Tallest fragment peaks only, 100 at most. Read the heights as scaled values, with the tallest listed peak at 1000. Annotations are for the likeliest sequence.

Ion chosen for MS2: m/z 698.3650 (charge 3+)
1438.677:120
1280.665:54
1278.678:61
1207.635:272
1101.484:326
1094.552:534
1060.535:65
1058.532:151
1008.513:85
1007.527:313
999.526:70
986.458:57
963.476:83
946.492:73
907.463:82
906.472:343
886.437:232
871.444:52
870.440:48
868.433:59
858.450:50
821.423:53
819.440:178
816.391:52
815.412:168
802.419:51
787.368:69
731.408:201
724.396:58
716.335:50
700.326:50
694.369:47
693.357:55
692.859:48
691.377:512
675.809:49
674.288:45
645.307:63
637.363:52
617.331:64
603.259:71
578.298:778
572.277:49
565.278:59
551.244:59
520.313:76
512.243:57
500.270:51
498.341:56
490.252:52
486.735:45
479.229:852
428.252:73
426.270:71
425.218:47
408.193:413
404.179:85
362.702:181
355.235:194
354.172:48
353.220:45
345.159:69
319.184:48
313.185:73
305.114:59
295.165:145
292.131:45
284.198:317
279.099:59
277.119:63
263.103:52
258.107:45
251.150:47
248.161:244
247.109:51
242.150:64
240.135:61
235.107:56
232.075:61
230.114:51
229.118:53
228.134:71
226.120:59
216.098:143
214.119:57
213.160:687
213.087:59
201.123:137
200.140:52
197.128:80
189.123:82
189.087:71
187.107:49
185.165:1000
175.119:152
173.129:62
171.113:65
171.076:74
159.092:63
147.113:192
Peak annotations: 147.113 [y1 +K], 248.161 [y2 +T], 408.193 [y3 +C(cam)], 479.229 [y4 +A], 578.298 [y5 +V], 691.377 [y6 +L], 819.440 [y7 +Q], 906.472 [y8 +S], 1007.527 [y9 +T], 1094.552 [y10 +S], 1207.635 [y11 +L], 1278.678 [y12 +A], 213.160 [b2 +VI], 284.198 [b3 +A], 355.235 [b4 +A], 426.270 [b5 +A], 815.412 [b8 +TQC(cam)], 886.437 [b9 +A], 999.526 [b10 +L], 802.419 [y7-NH3], 637.363 [b7-H2O], 868.433 [b9-H2O], 185.165 [a2], 858.450 [a9], 171.076 [int(ST-H2O)], 171.113 [int(VA)], 173.129 [int(LS-CO)], 189.087 [int(ST)], 201.123 [int(LS)], 214.119 [int(AAA)], 216.098 [int(SQ)], 230.114 [int(TQ)], 232.075 [int(C(cam)A)], 242.150 [int(QL)], 345.159 [int(C(cam)AL)], 404.179 [int(STSQ)], 428.252 [int(SQLV)]
Proposed peptides:
- VIAAATQC(cam)ALSTSQLVAC(cam)TK - 99%
PTMs: carbamidomethylation on C8 and carbamidomethylation on C18 | Calculated mass: 2092.0657 Da | Precursor mass error: +3.6 ppm | Intensity explained: 66% | Cleavages seen: 16 of 19 | Taxon: Homo sapiens | Precursor neutral mass: 2092.073 Da | Order not fixed by the main ion series: V1-I2, T6-C8

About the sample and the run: The origin of the sample is Homo sapiens. Experimental condition: material: peripheral blood mononuclear cell nuclear extract; treatment: none (nuclear proteome); extract: nuclear extract, FASP digest; method: label-free, UPS2 spike-in. Ion dissociation was performed by HCD.